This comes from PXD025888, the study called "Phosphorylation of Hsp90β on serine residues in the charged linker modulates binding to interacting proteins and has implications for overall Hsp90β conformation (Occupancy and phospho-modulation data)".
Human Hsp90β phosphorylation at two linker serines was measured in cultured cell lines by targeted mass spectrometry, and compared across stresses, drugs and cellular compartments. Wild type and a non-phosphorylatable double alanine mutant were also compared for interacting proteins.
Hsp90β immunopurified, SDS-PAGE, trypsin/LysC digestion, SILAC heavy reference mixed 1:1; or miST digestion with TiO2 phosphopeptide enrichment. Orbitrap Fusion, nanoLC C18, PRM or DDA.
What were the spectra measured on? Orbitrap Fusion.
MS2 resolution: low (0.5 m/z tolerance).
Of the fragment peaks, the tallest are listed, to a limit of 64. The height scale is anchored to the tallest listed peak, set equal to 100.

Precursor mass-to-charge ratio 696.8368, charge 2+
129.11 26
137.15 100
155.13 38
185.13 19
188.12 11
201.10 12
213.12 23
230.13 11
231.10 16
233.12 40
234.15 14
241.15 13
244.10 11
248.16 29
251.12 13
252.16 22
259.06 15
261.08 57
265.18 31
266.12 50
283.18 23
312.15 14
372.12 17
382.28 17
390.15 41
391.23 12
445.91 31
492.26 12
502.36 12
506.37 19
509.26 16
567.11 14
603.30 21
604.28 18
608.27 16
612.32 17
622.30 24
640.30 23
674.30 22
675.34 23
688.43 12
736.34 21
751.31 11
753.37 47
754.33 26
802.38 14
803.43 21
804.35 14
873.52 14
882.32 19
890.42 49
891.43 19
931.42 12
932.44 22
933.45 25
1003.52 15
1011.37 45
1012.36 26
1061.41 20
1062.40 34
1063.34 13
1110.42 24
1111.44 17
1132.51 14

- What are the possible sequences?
  MEELHNQEVQK(+8)
Match probability: 99%
Competing matches: -

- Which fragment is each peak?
  y1-H2O	137.15
b2	261.08
y2-NH3	266.12
y7	890.42
y6	753.37
b8	1011.37
b3	390.15
a2	233.12
y1	155.13
y2-H2O	265.18
y7++	445.91
b8 13C	1012.36
b5-H2O or y5-NH3	622.30
b9	1110.42
y2	283.18
b5	640.30
b6-H2O or y6-NH3	736.34
b8++	506.37
y7 13C	891.43
b7	882.32
y3	382.28
b9 13C	1111.44
b3-H2O	372.12
a5	612.32
y8	1003.52
y9	1132.51
y8++	502.36
b3 13C	391.23